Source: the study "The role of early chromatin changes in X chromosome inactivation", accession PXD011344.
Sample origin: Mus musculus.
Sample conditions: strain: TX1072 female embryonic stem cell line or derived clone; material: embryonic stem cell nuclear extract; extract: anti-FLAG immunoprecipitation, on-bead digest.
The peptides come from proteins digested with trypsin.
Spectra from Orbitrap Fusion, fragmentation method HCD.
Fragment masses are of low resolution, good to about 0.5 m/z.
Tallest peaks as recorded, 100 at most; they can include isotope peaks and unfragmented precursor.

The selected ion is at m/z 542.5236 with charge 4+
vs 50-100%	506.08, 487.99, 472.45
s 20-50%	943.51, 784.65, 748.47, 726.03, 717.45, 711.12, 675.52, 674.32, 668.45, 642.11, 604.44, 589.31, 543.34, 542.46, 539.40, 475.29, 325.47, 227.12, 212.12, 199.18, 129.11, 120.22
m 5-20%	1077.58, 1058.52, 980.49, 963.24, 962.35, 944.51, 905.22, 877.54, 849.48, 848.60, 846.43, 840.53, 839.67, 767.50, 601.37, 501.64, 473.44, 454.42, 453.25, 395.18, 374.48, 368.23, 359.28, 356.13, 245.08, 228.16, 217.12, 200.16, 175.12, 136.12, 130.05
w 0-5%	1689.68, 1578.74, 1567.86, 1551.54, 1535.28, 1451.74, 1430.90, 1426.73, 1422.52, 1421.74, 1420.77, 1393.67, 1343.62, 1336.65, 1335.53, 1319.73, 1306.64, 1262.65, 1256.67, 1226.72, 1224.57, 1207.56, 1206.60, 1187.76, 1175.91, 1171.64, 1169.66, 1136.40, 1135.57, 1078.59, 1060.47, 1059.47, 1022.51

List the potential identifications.
* FPNLQFAYKDPEKNWNR | near certain, 99%

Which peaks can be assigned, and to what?
m/z 120.22: immonium F
m/z 136.12: immonium Y
m/z 175.12: y1
m/z 217.12: a2
m/z 227.12: b2-H2O
m/z 245.08: b2
m/z 359.28: b3 or y5++
m/z 374.48: b6++
m/z 472.45: y7++ or b4
m/z 475.29: y3
m/z 589.31: y4
m/z 674.32: y16+++
m/z 711.12: y11++
m/z 717.45: y5
m/z 726.03: b12++
m/z 784.65: y12++
m/z 839.67: y13-H2O++
m/z 846.43: y6
m/z 848.60: y13++
m/z 905.22: y14++
m/z 943.51: y7
m/z 944.51: y7 iso1
m/z 962.35: y15++
m/z 1058.52: y8
m/z 1059.47: y8 iso1
m/z 1206.60: b10-H2O
m/z 1207.56: b10-H2O iso1
m/z 1420.77: y11
m/z 1567.86: y12

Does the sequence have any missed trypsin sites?
2 missed, following K9 and K13.

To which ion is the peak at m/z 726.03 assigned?
m/z 726.03 is assigned as b12++, that is, the first 12 residues (FPNLQFAYKDPE), charge 2+.